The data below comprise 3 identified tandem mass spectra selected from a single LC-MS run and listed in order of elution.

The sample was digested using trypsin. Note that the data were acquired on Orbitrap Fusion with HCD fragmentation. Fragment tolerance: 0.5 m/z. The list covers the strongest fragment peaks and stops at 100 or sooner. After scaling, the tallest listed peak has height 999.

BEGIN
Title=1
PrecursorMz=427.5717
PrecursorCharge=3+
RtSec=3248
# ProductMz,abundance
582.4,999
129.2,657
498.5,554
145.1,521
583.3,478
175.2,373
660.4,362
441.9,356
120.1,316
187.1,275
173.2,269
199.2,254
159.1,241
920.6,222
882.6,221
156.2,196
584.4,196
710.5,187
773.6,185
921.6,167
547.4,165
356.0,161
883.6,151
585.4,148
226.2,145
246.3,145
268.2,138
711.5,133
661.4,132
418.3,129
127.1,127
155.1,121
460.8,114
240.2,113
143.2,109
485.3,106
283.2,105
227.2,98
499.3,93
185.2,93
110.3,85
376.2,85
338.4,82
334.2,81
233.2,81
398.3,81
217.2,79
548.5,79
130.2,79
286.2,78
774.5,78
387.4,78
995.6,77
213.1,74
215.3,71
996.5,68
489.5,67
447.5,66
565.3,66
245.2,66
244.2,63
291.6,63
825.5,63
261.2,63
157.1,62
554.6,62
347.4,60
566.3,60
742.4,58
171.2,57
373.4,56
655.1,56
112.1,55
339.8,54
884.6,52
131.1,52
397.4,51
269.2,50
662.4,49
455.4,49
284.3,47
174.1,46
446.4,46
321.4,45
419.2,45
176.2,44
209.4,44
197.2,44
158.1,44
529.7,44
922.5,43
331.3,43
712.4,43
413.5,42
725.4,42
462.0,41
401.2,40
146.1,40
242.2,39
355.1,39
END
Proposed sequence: ATILGDKPFYR (near certain, 99%)
PTMs: none
Chemical formula: C60H93N15O16
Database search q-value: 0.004
Peak labels: [(582.4, "y4"), (498.5, "y8++"), (145.1, "a2"), (583.3, "y4 isotope"), (175.2, "y1"), (441.9, "y7++"), (120.1, "F immonium"), (173.2, "b2"), (882.6, "y7"), (710.5, "y5"), (356.0, "y5++"), (883.6, "y7 isotope"), (268.2, "b3-H2O"), (155.1, "b2-H2O"), (485.3, "y3"), (338.4, "y2"), (995.6, "y8"), (825.5, "y6"), (413.5, "y6++")]

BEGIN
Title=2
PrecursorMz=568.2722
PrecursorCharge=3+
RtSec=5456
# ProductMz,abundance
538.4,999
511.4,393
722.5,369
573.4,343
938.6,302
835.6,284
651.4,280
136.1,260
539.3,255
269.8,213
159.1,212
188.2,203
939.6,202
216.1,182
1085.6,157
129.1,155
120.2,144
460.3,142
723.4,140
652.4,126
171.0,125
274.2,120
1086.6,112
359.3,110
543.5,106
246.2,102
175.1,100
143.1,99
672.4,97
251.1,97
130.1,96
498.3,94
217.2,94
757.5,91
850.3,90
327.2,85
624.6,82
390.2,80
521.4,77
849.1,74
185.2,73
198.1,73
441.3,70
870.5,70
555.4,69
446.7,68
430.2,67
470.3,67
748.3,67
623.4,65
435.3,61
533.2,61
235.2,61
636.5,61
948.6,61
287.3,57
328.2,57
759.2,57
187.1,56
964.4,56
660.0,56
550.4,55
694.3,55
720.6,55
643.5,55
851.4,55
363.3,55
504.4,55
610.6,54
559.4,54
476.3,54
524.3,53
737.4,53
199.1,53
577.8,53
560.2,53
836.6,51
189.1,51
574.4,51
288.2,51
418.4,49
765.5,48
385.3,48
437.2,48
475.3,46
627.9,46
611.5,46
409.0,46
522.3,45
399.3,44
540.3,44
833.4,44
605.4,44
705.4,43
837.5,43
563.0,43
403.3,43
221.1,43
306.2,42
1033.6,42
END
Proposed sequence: NTESWFCLALPHER (very likely, 90%)
Peak labels: [(538.4, "y4"), (722.5, "y6"), (938.6, "y8"), (835.6, "y7"), (651.4, "y5"), (539.3, "y4 isotope"), (269.8, "y4++"), (159.1, "W immonium"), (188.2, "a2"), (939.6, "y8 isotope"), (216.1, "b2"), (1085.6, "y9"), (120.2, "F immonium"), (723.4, "y6 isotope"), (652.4, "y5 isotope"), (1086.6, "y9 isotope"), (543.5, "y9++"), (175.1, "y1"), (327.2, "b3-H2O"), (198.1, "b2-H2O"), (441.3, "y3"), (636.5, "y10++"), (836.6, "y7 isotope"), (418.4, "y7++"), (765.5, "b6"), (705.4, "y6-NH3")]

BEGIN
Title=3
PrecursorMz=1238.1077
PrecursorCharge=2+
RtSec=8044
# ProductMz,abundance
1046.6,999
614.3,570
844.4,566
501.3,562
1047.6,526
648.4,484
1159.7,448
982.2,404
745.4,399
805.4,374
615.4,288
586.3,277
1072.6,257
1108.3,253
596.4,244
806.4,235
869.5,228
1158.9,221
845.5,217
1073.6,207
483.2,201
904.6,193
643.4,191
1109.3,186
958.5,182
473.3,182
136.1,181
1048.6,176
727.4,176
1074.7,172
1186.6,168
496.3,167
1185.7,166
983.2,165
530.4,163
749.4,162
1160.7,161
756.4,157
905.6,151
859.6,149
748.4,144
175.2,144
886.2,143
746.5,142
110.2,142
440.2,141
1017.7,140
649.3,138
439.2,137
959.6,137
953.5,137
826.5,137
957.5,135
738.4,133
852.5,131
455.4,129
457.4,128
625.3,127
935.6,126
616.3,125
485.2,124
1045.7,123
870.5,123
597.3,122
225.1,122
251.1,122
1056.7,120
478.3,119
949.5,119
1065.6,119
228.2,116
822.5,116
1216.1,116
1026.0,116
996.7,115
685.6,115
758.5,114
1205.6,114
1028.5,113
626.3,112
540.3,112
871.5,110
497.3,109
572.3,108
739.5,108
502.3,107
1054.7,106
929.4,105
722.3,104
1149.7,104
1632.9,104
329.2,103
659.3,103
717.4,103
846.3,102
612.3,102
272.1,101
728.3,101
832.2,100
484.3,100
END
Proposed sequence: ESFHLMVLDLMLPGEDGLSICR (very likely, 90%)
Peak labels: [(1046.6, "y10"), (614.3, "b5"), (844.4, "b7"), (501.3, "b4"), (1047.6, "y10 isotope"), (648.4, "y6"), (1159.7, "y11"), (745.4, "b6"), (615.4, "b5 isotope"), (586.3, "a5"), (1072.6, "b9"), (596.4, "b5-H2O"), (845.5, "b7 isotope"), (1073.6, "b9 isotope"), (483.2, "b4-H2O"), (473.3, "a4"), (727.4, "b6-H2O"), (1185.7, "b10"), (1160.7, "y11 isotope"), (175.2, "y1"), (110.2, "H immonium"), (649.3, "y6 isotope"), (826.5, "b7-H2O"), (957.5, "b8"), (597.3, "b5-H2O isotope"), (1056.7, "y19++"), (478.3, "y4"), (949.5, "y9"), (1028.5, "y10-H2O"), (502.3, "b4 isotope"), (717.4, "a6"), (728.3, "b6-H2O isotope")]